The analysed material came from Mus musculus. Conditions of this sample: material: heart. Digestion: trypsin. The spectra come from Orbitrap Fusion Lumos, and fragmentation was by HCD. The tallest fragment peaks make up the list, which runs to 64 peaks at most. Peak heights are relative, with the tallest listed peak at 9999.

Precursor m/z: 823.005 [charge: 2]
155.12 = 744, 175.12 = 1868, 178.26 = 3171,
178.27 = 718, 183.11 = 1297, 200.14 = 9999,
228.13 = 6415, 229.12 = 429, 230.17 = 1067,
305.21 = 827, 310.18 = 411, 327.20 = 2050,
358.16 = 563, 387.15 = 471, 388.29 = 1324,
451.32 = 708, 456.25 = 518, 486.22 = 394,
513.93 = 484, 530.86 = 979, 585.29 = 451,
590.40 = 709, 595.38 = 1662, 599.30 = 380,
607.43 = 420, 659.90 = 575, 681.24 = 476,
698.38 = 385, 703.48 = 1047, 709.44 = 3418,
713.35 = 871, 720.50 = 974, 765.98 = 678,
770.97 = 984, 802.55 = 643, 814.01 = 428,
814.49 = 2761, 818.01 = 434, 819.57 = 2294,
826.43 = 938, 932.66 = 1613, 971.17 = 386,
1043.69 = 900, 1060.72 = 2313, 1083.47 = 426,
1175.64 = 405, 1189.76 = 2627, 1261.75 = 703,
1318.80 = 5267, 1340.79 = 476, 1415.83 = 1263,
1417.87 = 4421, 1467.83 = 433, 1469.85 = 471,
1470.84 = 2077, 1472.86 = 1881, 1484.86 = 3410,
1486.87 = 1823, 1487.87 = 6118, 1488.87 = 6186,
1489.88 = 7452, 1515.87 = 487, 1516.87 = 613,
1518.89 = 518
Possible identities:
1. NIVEEQLVLK(+304.21)R | 0.99
Mods: a TMTpro tag on K10
Formula: C67[13C]7H130N18[15N]2O21
Monoisotopic mass: 1643.9895 Da
Explained intensity: 55%
Backbone bonds with an ion: 10 of 10
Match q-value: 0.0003
Protein match: Complex I assembly factor ACAD9, mitochondrial (Acad9, Q8JZN5)
Position in protein: 526-536
Fragment assignments:
175.12,y1
607.43,y2
720.50,y3
819.57,y4
932.66,y5
1060.72,y6
530.86,y6^2
1189.76,y7
595.38,y7^2
1318.80,y8
659.90,y8^2
1417.87,y9
709.44,y9^2
765.98,y10^2
228.13,b2
327.20,b3
456.25,b4
585.29,b5
713.35,b6
826.43,b7
590.40,y2-NH3
703.48,y3-NH3
802.55,y4-NH3
1043.69,y6-NH3
310.18,b3-NH3
200.14,a2
814.49,p-NH3^2
229.12,int VE
358.16,int VEE
387.15,int EEQ
486.22,int VEEQ
305.21,intact tag